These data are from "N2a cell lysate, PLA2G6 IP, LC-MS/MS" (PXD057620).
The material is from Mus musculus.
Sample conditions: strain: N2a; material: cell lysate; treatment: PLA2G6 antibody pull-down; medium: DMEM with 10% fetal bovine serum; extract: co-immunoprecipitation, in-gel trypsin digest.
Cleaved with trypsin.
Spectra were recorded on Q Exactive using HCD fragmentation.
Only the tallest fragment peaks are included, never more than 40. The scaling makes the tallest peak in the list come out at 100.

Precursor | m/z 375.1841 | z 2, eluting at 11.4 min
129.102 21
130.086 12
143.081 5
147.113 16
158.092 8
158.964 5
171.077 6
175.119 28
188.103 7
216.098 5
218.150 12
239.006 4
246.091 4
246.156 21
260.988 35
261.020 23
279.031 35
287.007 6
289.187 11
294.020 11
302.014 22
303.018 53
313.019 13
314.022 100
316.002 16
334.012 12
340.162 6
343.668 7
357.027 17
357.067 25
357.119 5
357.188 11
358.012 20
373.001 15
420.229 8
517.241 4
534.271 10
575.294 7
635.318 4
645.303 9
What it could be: {"NTNMAAK": "90%"}
Monoisotopic mass: 748.3538 Da
Precursor error: -0.2 ppm
Source protein: Plectin (Plec, Q9QXS1)
Precursor neutral mass: 748.354 Da
Peaks accounted for:
129.102 21 y1-18
130.086 12 y1-17
143.081 5 n/a
147.113 16 y1
158.092 8 n/a
158.964 5 n/a
171.077 6 n/a
175.119 28 n/a
188.103 7 a2
216.098 5 b2
218.150 12 y2
239.006 4 n/a
246.091 4 n/a
246.156 21 n/a
260.988 35 n/a
261.020 23 n/a
279.031 35 n/a
287.007 6 n/a
289.187 11 y3
294.020 11 n/a
302.014 22 n/a
303.018 53 n/a
313.019 13 n/a
314.022 100 n/a
316.002 16 n/a
334.012 12 n/a
340.162 6 n/a
343.668 7 n/a
357.027 17 n/a
357.067 25 n/a
357.119 5 n/a
357.188 11 n/a
358.012 20 n/a
373.001 15 n/a
420.229 8 y4
517.241 4 y5-17
534.271 10 y5
575.294 7 n/a
635.318 4 y6
645.303 9 n/a